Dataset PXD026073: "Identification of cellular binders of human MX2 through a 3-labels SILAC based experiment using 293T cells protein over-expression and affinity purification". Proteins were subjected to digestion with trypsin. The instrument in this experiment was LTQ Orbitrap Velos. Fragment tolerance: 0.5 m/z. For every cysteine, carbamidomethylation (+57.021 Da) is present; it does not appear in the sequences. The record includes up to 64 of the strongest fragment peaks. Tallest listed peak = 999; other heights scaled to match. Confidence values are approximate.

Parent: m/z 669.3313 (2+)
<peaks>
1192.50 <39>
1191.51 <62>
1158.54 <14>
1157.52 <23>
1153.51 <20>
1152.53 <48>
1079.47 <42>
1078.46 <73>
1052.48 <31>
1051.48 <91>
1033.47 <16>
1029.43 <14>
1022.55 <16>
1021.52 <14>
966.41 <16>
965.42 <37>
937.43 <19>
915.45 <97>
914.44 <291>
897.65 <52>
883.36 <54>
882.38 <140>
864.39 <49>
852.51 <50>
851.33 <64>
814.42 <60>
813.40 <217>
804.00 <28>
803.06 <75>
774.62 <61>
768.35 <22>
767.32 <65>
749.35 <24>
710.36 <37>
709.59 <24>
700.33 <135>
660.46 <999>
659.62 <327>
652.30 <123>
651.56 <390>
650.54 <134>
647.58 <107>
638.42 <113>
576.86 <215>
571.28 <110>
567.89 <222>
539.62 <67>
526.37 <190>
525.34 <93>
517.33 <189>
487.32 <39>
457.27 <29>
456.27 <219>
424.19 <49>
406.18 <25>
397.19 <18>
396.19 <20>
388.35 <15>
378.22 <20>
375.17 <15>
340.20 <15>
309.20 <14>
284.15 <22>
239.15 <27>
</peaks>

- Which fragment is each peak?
  309.20	y2 +QR[Label:13C(6)]
456.27	y3 +F
571.28	y4 +D
700.33	y5 +E
813.40	y6 +L
914.44	y7 +T
1051.48	y8 +H
526.37	y8++
1152.53	y9 +T
576.86	y9++
424.19	b4
525.34	b5 +T
638.42	b6 +L
767.32	b7 +E
882.38	b8 +D
1029.43	b9 +F
1157.52	b10 +Q
1033.47	y8-H2O
517.33	y8-H2O++
567.89	y9-H2O++
406.18	b4-H2O
749.35	b7-H2O
864.39	b8-H2O
396.19	a4
660.46	p-H2O++
457.27	y3 M+1
768.35	b7 M+1
814.42	y6 M+1
883.36	b8 M+1
915.45	y7 M+1
1052.48	y8 M+1
1153.51	y9 M+1
1158.54	b10 M+1

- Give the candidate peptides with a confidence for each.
    GQTHTLEDFQR[Label:13C(6)]: 0.99